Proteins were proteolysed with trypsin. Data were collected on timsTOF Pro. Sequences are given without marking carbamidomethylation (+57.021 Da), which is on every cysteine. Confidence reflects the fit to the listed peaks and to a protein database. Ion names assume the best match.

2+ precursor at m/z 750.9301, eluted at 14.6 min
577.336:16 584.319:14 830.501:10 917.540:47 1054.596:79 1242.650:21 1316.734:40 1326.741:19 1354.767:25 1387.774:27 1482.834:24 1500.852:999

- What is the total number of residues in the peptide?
  Residue count: 13.

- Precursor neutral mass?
  Multiplying (m/z − 1.00728) by 2 gives a neutral mass of 1499.846 Da.

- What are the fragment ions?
  830.501 = y7, 917.540 = y8 +S, 1054.596 = y9 +H, 577.336 = y10++ +V, 1316.734 = y11 +Y, 1387.774 = y12 +A, 584.319 = b5, 1354.767 = b12, 1500.852 = prec

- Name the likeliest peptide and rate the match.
  IAYVHSLKEEAIK
Confidence: very high

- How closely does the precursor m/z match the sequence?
  The calculated m/z is 750.9247, so the error is +7.2 ppm.